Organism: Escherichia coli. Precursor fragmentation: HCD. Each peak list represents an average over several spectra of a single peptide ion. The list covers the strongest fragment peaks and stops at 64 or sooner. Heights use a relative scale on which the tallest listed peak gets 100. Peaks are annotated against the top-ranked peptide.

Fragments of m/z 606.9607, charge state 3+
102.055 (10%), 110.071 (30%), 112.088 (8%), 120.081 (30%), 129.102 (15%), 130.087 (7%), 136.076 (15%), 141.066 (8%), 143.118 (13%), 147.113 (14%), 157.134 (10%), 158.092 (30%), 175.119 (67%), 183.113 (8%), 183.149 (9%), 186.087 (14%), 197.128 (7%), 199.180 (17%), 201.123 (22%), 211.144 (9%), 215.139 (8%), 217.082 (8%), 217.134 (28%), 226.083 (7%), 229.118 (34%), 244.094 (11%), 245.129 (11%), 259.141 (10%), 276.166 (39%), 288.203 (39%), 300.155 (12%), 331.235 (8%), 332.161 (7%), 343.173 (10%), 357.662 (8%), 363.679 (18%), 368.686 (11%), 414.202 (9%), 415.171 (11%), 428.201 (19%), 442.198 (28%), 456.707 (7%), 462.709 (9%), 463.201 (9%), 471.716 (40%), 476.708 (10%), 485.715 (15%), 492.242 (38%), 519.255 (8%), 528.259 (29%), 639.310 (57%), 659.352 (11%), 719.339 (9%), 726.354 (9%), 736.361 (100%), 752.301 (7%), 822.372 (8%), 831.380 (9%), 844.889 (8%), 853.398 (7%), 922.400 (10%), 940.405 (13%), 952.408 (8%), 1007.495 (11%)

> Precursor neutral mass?
Multiplying (m/z − 1.00728) by 3 gives a neutral mass of 1817.860 Da.

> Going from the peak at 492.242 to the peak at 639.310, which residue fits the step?
The spacing of 147.068 matches phenylalanine (F), whose residue mass is 147.068.

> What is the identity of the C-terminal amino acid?
R, that is, arginine.

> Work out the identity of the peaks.
175.119 [y1], 276.166 [y2], 492.242 [y4], 639.310 [y5], 736.361 [y6], 368.686 [y6^2+], 853.398 [y15^2+], 229.118 [b2], 300.155 [b3], 158.092 [y1-NH3], 259.141 [y2-NH3], 719.339 [y6-NH3], 844.889 [y15-NH3^2+], 952.408 [b9-H2O], 201.123 [a2], 183.149 [int IP-CO], 211.144 [int IP], 217.082 [int SE], 217.134 [int PF-CO], 245.129 [int PF], 332.161 [int PFS], 102.055 [immonium E], 112.088 [immonium R-NH3], 120.081 [immonium F]

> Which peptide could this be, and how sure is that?
1. IDAVAFVESIPFSETR + a potassium ion in place of a proton (+37.956 Da) (site open) [99%]

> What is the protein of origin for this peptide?
Soluble lytic murein transglycosylase (slt, P0AGC3), residues 597 to 612.

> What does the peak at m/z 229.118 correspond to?
That's b2 at m/z 229.118, in other words the first 2 residues (ID), charge 1+.

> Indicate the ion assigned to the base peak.
The ion observed at m/z 736.361 is y6. It represents the last 6 residues (PFSETR), charge 1+.